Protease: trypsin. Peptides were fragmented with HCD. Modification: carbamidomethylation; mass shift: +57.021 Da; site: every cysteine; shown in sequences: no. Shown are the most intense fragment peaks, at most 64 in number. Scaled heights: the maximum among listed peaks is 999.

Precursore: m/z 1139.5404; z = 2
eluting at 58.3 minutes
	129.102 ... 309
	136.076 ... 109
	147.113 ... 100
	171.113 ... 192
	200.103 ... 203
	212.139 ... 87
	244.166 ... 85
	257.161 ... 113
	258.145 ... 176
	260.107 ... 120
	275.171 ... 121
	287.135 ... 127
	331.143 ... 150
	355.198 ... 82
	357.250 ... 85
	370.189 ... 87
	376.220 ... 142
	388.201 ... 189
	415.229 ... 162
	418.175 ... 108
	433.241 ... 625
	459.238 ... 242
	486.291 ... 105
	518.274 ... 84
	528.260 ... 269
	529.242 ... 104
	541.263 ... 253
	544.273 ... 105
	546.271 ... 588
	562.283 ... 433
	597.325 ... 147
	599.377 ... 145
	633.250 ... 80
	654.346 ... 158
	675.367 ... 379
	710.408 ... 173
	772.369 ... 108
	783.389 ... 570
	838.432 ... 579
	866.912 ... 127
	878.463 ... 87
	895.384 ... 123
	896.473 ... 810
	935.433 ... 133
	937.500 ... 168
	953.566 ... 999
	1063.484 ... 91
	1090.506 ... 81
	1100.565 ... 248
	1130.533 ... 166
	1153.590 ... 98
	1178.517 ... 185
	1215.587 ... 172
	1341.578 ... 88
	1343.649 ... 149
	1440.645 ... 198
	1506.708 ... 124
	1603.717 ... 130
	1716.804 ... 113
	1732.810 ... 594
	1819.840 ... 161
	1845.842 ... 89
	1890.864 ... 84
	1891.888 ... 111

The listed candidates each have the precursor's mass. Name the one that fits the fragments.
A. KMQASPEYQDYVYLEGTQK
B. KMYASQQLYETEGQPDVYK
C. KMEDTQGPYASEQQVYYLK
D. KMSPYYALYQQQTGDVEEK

KMQASPEYQDYVYLEGTQK (A). Match counts for b and y ions: 28 for A, 3 for B, 1 for C and 1 for D.

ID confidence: firm
Peak labels:
129.102 → y1-H2O
136.076 → imm(Y)
147.113 → y1
200.103 → QA internal
257.161 → y2-H2O
258.145 → y2-NH3
260.107 → MQ internal
275.171 → y2
287.135 → QAS internal
331.143 → MQA internal
370.189 → b3-H2O
376.220 → y3
388.201 → b3
415.229 → y4-H2O
418.175 → MQAS internal
433.241 → y4
459.238 → b4
518.274 → a5
528.260 → b5-H2O
529.242 → b5-NH3
544.273 → y5-H2O
546.271 → b5
562.283 → y5
633.250 → PEYQD internal
675.367 → y6
772.369 → b7
838.432 → y7
866.912 → y14++
935.433 → b8
937.500 → y8
1063.484 → b9
1100.565 → y9
1130.533 → precursor-H2O++
1178.517 → b10
1215.587 → y10
1341.578 → b11
1343.649 → y11
1440.645 → b12
1506.708 → y12
1603.717 → b13
1716.804 → b14
1732.810 → y14
1819.840 → y15
1845.842 → b15
1890.864 → y16